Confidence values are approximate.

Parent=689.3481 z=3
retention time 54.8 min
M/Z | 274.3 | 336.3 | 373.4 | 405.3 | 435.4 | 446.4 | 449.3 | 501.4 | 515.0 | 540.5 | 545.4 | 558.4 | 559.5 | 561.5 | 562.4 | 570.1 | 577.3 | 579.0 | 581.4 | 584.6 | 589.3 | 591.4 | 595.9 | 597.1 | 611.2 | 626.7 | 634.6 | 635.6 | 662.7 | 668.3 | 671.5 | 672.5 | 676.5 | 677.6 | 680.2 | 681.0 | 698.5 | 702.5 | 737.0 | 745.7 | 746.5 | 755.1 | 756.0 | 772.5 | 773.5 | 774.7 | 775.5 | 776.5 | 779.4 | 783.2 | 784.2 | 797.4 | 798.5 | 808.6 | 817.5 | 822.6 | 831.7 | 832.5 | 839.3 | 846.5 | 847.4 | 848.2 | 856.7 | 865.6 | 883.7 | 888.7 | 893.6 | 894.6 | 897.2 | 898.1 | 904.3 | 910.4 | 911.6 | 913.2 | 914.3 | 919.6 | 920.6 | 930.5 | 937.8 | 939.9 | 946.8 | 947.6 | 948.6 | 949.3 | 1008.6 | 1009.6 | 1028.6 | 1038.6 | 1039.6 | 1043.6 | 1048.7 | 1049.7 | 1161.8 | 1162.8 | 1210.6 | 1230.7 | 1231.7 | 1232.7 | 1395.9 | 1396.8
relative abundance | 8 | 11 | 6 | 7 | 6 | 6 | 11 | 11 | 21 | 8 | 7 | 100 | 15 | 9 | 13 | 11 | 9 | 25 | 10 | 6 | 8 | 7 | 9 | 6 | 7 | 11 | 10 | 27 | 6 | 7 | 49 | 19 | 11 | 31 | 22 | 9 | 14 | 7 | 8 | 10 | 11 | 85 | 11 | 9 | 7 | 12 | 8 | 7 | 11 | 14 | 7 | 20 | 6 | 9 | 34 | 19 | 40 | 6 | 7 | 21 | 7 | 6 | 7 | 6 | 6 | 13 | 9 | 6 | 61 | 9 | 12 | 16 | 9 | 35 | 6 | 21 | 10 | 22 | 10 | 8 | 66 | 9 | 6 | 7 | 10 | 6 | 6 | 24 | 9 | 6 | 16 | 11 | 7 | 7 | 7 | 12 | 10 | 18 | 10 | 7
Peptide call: GLAYGDGYLQGDGQLGQVVR - 99%
Modifications: none; Elemental formula: C90H140N26O30; Theoretical neutral mass: 2065.0229 Da; Precursor error: -0.2 ppm; Matched intensity: 52%; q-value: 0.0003; Precursor neutral mass: 2065.022 Da
Fragment matches: 274.3 y2+, 336.3 y6++, 373.4 y3+, 405.3 b4+, 501.4 y4+, 515.0 y10++, 558.4 y5+, 559.5 y5+ isotope, 577.3 b6+, 579.0 y11++, 634.6 b13++, 635.6 y12++, 671.5 y6+, 672.5 y6+ isotope, 698.5 b14++, 745.7 y14++, 755.1 b15++, 779.4 b8-H2O+, 797.4 b8+, 798.5 b8+ isotope, 822.6 y16-H2O++, 831.7 y16++, 856.7 y8+, 897.2 b18++, 910.4 b9+, 911.6 b9+ isotope, 913.2 y17++, 946.8 b19++, 1028.6 y10+, 1038.6 b10+, 1039.6 b10+ isotope, 1210.6 b12+

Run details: The sample: run type: fraction series; organism: Methanosaeta and Candidatus Velamenicoccus archaeovorus (enrichment culture); material: cells; medium: methanogenic medium with limonene as carbon source; fraction: gel slice 10. The proteins had been digested by trypsin. How were the spectra acquired? On LTQ Orbitrap Velos, using CID. The fragment scans are low resolution (about ±0.5 m/z).